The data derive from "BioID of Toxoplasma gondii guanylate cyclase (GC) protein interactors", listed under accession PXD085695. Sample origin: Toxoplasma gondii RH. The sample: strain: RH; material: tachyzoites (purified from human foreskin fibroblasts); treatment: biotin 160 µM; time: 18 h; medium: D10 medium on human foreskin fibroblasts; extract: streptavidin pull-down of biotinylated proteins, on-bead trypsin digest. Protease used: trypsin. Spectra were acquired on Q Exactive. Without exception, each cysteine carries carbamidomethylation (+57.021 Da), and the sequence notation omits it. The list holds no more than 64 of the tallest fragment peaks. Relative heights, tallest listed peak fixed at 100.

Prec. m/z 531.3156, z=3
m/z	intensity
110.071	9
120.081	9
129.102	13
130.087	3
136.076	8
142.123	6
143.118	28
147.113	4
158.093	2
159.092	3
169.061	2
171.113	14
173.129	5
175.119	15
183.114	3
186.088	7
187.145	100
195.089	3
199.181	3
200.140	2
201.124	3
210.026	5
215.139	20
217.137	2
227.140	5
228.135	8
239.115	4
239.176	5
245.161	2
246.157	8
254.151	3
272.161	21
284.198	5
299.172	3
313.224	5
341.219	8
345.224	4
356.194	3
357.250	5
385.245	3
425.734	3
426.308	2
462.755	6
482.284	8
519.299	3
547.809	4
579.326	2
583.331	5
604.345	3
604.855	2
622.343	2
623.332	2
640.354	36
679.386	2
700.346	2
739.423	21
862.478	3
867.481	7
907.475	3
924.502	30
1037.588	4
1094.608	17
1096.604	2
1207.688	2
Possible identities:
1) TIGIIGLGQVGTHVAR, 0.99
Mods: none
Intensity explained: 80%
Cleavages seen: 14 of 15
Protein match: D-3-phosphoglycerate dehydrogenase (BN1205_091750, B9PNE7)
Protein positions: 155-170
Species: Toxoplasma gondii
Stretches of unproven order: T1-I2
Peak labels:
110.071	9	immonium H
120.081	9	none
129.102	13	none
130.087	3	none
136.076	8	none
142.123	6	none
143.118	28	internal IG-CO
147.113	4	none
158.093	2	y1-NH3
159.092	3	none
169.061	2	none
171.113	14	internal IG
173.129	5	none
175.119	15	y1
183.114	3	none
186.088	7	internal GQ
187.145	100	a2
195.089	3	none
199.181	3	none
200.140	2	internal QV-CO
201.124	3	none
210.026	5	none
215.139	20	b2
217.137	2	none
227.140	5	none
228.135	8	internal QV
239.115	4	internal TH
239.176	5	none
245.161	2	none
246.157	8	y2
254.151	3	b3-H2O
272.161	21	b3
284.198	5	internal IGI
299.172	3	internal LGQ
313.224	5	none
341.219	8	internal GIIG
345.224	4	y3
356.194	3	internal GLGQ
357.250	5	a4
385.245	3	b4
425.734	3	y8-NH3^2+
426.308	2	none
462.755	6	y9^2+
482.284	8	y4
519.299	3	y10^2+
547.809	4	y11^2+
579.326	2	none
583.331	5	y5
604.345	3	y12^2+
604.855	2	none
622.343	2	y6-H2O
623.332	2	y6-NH3
640.354	36	y6
679.386	2	none
700.346	2	none
739.423	21	y7
862.478	3	none
867.481	7	y8
907.475	3	y9-NH3
924.502	30	y9
1037.588	4	y10
1094.608	17	y11
1096.604	2	none
1207.688	2	y12